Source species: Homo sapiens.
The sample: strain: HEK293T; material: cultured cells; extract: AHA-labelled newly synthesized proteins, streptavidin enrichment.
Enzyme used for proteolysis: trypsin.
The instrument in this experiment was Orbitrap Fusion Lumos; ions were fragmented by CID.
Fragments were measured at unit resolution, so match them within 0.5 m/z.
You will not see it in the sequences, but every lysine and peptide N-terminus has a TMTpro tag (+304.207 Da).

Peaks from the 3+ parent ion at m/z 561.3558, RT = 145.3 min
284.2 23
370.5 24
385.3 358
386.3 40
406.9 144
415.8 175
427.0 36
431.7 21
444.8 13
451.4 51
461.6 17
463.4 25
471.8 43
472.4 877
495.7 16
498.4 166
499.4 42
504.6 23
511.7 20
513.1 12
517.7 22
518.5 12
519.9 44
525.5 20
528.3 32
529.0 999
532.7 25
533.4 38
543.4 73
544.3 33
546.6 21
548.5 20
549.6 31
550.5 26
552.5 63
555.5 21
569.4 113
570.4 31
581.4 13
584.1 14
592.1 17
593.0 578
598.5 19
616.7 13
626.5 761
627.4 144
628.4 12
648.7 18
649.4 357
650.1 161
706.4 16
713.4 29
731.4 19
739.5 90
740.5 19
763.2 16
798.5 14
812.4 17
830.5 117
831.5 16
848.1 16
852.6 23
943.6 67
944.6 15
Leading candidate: IDPTVLLGALPLR 0.99
Modifications: only the fixed ones
Mass error: -0.4 ppm
Observed mass: 1681.046 Da
Fragment ions: y(3) +PLR (385.3), y(4) +L (498.4), y(5) +A (569.4), y(6) +G (626.5), y(7) +L (739.5), y(7) 2+ (370.5), y(8) +L (852.6), y(8) 2+ (427.0), b(2) +ID (533.4), b(5) +PTV (830.5), b(5) 2+ (415.8), b(6) +L (943.6), b(6) 2+ (472.4), b(7) 2+ +L (529.0), b(9) 2+ +GA (593.0), b(10) 2+ +L (649.4), b(4)-H2O (713.4), b(6)-H2O 2+ (463.4), b(7)-H2O 2+ (519.9), b(8)-H2O 2+ (548.5), y(3) isotope (386.3), y(4) isotope (499.4), y(5) isotope (570.4), y(6) isotope (627.4), y(7) isotope (740.5), b(5) isotope (831.5), b(6) isotope (944.6)